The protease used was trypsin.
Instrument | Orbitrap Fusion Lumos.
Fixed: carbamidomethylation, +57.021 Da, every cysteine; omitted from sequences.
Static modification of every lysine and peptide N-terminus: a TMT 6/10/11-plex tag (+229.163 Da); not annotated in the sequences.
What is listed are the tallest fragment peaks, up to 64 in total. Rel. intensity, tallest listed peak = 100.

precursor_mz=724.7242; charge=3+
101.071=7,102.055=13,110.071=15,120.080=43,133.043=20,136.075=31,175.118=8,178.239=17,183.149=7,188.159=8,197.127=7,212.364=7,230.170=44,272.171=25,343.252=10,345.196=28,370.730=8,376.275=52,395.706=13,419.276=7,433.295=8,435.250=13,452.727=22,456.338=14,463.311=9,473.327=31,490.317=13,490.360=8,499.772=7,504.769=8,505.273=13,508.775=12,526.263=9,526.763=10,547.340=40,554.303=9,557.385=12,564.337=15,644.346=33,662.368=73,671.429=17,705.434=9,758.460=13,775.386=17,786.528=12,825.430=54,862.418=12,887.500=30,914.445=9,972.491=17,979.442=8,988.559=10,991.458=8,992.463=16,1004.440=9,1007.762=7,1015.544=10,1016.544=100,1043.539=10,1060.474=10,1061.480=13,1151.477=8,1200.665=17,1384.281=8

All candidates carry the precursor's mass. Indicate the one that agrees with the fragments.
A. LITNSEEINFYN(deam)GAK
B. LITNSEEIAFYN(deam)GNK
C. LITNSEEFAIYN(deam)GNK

LITNSEEIAFYN(deam)GNK, option B.

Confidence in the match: high
Peaks accounted for:
| m/z | ion |
|---|---|
| 376.275 | y1+ |
| 490.317 | y2+ |
| 547.340 | y3+ |
| 662.368 | y4+ |
| 825.430 | y5+ |
| 972.491 | y6+ |
| 1043.539 | y7+ |
| 343.252 | b1+ |
| 456.338 | b2+ |
| 557.385 | b3+ |
| 671.429 | b4+ |
| 758.460 | b5+ |
| 887.500 | b6+ |
| 1016.544 | b7+ |
| 1200.665 | b9+ |
| 102.055 | imm. E |
| 120.080 | imm. F |
| 136.075 | imm. Y |
| 230.170 | cleaved tag |